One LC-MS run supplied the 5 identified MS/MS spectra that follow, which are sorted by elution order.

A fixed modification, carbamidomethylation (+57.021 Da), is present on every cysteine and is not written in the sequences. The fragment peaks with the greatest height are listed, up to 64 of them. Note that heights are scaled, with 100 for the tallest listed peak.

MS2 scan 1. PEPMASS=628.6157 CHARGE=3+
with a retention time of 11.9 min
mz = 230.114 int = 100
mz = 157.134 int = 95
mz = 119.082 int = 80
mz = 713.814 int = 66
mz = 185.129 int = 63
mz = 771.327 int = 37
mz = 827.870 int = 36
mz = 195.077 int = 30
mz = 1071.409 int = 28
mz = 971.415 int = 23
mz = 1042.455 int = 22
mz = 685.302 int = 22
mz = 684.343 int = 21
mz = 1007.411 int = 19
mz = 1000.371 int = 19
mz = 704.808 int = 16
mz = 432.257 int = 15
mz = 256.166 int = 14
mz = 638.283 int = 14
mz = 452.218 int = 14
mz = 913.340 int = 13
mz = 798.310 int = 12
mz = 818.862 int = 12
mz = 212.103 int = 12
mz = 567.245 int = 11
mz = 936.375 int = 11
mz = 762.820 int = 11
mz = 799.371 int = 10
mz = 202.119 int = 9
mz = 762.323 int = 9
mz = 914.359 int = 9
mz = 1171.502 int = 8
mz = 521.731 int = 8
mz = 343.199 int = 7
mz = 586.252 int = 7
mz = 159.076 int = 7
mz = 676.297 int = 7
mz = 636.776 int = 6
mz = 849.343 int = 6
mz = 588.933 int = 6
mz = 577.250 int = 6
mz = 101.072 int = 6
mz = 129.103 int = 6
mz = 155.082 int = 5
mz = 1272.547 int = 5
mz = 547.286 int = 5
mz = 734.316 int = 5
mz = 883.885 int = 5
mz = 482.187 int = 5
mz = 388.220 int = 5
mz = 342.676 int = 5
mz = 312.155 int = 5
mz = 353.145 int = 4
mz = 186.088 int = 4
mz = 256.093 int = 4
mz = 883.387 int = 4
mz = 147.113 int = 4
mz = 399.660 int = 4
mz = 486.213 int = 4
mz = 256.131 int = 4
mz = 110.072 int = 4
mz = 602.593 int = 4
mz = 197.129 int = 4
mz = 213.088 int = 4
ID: TQLDGPTEAGDDHDREK
Confidence in the match: almost certain
Mass error: -2.1 ppm | Bond coverage: 13 of 16 | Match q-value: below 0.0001
Peak annotations:
mz,ion
147.113,y1+
432.257,y3+
547.286,y4+
684.343,y5+
342.676,y5++
799.371,y6+
971.415,y8+
486.213,y8++
1042.455,y9+
521.731,y9++
1171.502,y10+
586.252,y10++
1272.547,y11+
636.776,y11++
685.302,y12++
713.814,y13++
771.327,y14++
827.870,y15++
230.114,b2+
343.199,b3+
129.103,y1-H2O+
577.250,y10-H2O++
676.297,y12-H2O++
704.808,y13-H2O++
762.323,y14-H2O++
762.820,y14-NH3++
818.862,y15-H2O++
883.387,y16-NH3++
212.103,b2-H2O+
213.088,b2-NH3+
202.119,a2+
155.082,internal GP
256.131,internal GPT
101.072,Imm-Q
110.072,Imm-H
883.885,y16-NH3++ iso1
Probable co-eluting peptide: AIASDCADGM(ox)TK, 2+, precursor 628.27. Ions: b2+ 185.129, b3+ 256.166, y4+ 452.218, y5+ 567.245, y6+ 638.283, y7+ 798.310, y8+ 913.340, y9+ 1000.371, y10+ 1071.409

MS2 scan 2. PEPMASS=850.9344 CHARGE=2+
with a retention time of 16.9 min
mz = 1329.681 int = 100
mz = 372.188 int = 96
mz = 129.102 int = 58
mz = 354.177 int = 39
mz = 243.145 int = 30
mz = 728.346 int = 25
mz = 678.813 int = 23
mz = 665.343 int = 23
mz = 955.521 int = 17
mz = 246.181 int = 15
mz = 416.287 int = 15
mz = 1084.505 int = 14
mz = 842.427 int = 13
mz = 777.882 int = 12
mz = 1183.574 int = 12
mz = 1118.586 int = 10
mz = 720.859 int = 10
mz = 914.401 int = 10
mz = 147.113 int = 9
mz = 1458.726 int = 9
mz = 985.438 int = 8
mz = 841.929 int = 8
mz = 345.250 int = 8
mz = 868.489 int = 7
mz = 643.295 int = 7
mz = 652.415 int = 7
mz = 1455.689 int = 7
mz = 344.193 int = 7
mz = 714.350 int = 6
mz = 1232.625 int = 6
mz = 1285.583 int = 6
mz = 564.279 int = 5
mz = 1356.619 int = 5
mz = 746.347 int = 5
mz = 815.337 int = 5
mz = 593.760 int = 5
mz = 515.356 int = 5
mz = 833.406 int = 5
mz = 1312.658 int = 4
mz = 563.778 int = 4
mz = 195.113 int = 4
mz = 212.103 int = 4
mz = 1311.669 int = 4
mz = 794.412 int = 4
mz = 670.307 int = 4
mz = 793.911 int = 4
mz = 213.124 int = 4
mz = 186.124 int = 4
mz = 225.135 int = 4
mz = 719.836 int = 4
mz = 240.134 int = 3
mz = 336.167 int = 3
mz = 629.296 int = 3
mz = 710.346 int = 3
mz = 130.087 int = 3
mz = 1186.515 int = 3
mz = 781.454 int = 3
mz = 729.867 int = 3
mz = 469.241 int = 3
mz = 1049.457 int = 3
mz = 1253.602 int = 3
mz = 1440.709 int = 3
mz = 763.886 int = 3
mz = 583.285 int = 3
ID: GGKEPNYSSEHVAVVK
Confidence in the match: almost certain
Mass error: +0.8 ppm | Bond coverage: 14 of 15 | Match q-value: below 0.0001
Peak annotations:
mz,ion
147.113,y1+
246.181,y2+
345.250,y3+
416.287,y4+
515.356,y5+
652.415,y6+
781.454,y7+
868.489,y8+
955.521,y9+
1118.586,y10+
1232.625,y11+
1329.681,y12+
665.343,y12++
1458.726,y13+
729.867,y13++
793.911,y14++
243.145,b3+
372.188,b4+
469.241,b5+
583.285,b6+
746.347,b7+
1049.457,b10+
1186.515,b11+
593.760,b11++
1285.583,b12+
643.295,b12++
1356.619,b13+
678.813,b13++
1455.689,b14+
728.346,b14++
777.882,b15++
129.102,y1-H2O+
130.087,y1-NH3+
1311.669,y12-H2O+
1312.658,y12-NH3+
1440.709,y13-H2O+
720.859,y13-H2O++
225.135,b3-H2O+
354.177,b4-H2O+
719.836,b14-NH3++
344.193,a4+
841.929,p-H2O++
842.427,p-NH3++
186.124,internal GK
212.103,internal PN
794.412,y14++ iso1

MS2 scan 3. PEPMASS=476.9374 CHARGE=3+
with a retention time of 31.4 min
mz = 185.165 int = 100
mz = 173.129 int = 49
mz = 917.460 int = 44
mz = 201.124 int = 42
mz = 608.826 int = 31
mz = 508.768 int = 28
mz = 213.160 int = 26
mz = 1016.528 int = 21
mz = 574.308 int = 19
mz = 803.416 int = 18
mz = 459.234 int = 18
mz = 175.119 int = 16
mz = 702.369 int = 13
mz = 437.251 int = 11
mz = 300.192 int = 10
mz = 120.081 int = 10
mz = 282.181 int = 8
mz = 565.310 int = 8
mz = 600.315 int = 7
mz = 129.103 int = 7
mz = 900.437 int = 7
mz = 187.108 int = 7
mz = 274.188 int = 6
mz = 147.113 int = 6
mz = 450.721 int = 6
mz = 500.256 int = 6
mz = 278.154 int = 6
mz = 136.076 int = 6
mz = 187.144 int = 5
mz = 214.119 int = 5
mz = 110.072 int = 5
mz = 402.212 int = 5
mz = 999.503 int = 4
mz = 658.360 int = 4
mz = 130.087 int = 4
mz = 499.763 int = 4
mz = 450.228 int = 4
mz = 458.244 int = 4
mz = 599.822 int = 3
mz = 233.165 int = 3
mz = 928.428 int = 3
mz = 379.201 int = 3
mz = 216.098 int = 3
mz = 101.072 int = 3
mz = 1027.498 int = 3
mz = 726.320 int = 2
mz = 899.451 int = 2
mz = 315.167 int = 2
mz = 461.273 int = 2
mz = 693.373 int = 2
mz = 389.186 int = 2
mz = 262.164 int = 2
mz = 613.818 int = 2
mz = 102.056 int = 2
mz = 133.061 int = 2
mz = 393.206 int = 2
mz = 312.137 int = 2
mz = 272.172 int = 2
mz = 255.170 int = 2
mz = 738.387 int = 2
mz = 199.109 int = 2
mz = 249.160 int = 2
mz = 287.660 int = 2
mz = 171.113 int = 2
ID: LVSLVNTQHYVR
Confidence in the match: almost certain
Mass error: +1.3 ppm | Bond coverage: 11 of 11 | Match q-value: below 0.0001
Peak annotations:
mz,ion
175.119,y1+
274.188,y2+
437.251,y3+
574.308,y4+
287.660,y4++
702.369,y5+
803.416,y6+
402.212,y6++
917.460,y7+
459.234,y7++
1016.528,y8+
508.768,y8++
565.310,y9++
608.826,y10++
658.360,y11++
213.160,b2+
300.192,b3+
393.206,y6-H2O++
899.451,y7-H2O+
900.437,y7-NH3+
450.228,y7-H2O++
450.721,y7-NH3++
999.503,y8-NH3+
499.763,y8-H2O++
500.256,y8-NH3++
599.822,y10-H2O++
600.315,y10-NH3++
282.181,b3-H2O+
185.165,a2+
173.129,internal SL-CO
187.108,internal VS
201.124,internal SL
214.119,internal VN
216.098,internal NT
315.167,internal VNT
101.072,Imm-Q
110.072,Imm-H
136.076,Imm-Y

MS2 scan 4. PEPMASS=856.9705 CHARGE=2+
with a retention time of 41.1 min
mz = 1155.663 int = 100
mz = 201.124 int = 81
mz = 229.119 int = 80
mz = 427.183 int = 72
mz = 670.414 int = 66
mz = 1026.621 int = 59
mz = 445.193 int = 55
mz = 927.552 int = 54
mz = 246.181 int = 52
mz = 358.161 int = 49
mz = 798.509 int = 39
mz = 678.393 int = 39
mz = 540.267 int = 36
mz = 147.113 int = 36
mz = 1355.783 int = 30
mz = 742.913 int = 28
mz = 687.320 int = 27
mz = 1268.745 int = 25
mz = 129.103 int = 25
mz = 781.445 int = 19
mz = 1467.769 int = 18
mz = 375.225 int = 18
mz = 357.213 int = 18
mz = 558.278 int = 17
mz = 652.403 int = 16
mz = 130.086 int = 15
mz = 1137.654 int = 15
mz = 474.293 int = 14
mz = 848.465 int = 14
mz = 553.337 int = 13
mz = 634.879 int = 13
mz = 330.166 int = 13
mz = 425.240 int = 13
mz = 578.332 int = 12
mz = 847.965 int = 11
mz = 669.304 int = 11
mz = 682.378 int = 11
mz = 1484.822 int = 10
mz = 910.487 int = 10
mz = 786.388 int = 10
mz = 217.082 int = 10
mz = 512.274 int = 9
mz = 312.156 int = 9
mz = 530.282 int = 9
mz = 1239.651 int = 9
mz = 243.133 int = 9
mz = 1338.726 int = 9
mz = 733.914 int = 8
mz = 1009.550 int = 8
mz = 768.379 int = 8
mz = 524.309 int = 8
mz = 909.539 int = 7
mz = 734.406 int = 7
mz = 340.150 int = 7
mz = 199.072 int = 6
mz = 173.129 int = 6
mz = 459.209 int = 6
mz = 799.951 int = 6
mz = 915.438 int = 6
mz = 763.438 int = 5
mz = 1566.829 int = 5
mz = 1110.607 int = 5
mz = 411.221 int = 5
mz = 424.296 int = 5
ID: DLESIEVEKPVVEVK
Confidence in the match: almost certain
Mass error: +1.2 ppm | Bond coverage: 12 of 14 | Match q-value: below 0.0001
Peak annotations:
mz,ion
147.113,y1+
246.181,y2+
375.225,y3+
474.293,y4+
670.414,y6+
798.509,y7+
927.552,y8+
1026.621,y9+
1155.663,y10+
578.332,y10++
1268.745,y11+
634.879,y11++
1355.783,y12+
678.393,y12++
1484.822,y13+
742.913,y13++
229.119,b2+
358.161,b3+
445.193,b4+
558.278,b5+
687.320,b6+
786.388,b7+
915.438,b8+
1239.651,b11+
1338.726,b12+
1467.769,b13+
1566.829,b14+
129.103,y1-H2O+
130.086,y1-NH3+
357.213,y3-H2O+
652.403,y6-H2O+
909.539,y8-H2O+
1137.654,y10-H2O+
733.914,y13-H2O++
340.150,b3-H2O+
427.183,b4-H2O+
540.267,b5-H2O+
669.304,b6-H2O+
768.379,b7-H2O+
201.124,a2+
330.166,a3+
530.282,a5+
847.965,p-H2O++
848.465,p-NH3++
199.072,internal ES-H2O
217.082,internal ES
243.133,internal LE
424.296,internal KPVV
425.240,internal PVVE
459.209,internal ESIE
524.309,internal PVVEV
734.406,y13-H2O++ iso1

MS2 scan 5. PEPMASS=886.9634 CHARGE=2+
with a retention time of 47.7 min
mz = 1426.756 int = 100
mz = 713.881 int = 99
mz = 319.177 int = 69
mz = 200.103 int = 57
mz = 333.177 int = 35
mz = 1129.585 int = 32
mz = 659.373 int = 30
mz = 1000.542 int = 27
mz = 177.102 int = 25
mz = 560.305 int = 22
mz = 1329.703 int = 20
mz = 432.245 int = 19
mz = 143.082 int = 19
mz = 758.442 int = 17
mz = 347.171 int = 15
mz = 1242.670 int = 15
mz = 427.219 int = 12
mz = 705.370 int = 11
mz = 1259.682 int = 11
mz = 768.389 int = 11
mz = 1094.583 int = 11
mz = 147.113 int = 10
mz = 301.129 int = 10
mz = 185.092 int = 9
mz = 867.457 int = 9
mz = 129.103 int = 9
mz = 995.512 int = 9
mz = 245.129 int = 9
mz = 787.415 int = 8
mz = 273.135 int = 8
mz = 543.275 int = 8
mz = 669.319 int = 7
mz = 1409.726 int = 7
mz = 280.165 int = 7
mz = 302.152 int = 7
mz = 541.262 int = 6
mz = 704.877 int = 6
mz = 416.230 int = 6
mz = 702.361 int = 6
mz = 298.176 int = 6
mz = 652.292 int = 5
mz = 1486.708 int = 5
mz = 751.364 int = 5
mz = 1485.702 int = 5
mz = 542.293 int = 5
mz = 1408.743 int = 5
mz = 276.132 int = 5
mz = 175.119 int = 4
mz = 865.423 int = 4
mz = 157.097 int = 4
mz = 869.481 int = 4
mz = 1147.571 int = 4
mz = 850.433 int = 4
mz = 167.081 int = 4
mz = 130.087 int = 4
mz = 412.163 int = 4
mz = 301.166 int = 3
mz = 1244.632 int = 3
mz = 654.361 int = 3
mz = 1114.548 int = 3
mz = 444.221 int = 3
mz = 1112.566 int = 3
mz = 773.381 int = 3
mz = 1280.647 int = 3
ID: AAGFPSLENQVVQVGEK
Confidence in the match: almost certain
Mass error: +1.0 ppm | Bond coverage: 13 of 16 | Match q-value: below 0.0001
Peak annotations:
mz,ion
147.113,y1+
333.177,y3+
432.245,y4+
560.305,y5+
659.373,y6+
758.442,y7+
1000.542,y9+
1129.585,y10+
1242.670,y11+
1329.703,y12+
1426.756,y13+
713.881,y13++
787.415,y14++
143.082,b2+
200.103,b3+
347.171,b4+
444.221,b5+
773.381,b8+
1114.548,b11+
129.103,y1-H2O+
130.087,y1-NH3+
542.293,y5-H2O+
543.275,y5-NH3+
869.481,y8-NH3+
1112.566,y10-NH3+
1408.743,y13-H2O+
1409.726,y13-NH3+
704.877,y13-H2O++
705.370,y13-NH3++
319.177,a4+
416.230,a5+
157.097,internal VG
167.081,internal PS-H2O
185.092,internal PS
245.129,internal FP
276.132,internal AGF
280.165,internal PSL-H2O
298.176,internal PSL
302.152,internal GFP
427.219,internal PSLE
541.262,internal PSLEN
669.319,internal PSLENQ

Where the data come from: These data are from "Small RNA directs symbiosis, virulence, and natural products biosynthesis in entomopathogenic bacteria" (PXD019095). Origin (species): Photorhabdus laumondii. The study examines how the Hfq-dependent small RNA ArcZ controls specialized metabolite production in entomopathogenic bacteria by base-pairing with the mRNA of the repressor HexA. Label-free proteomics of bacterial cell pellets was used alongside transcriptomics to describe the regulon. Protein cleavage by trypsin. The measurements were made on Q Exactive.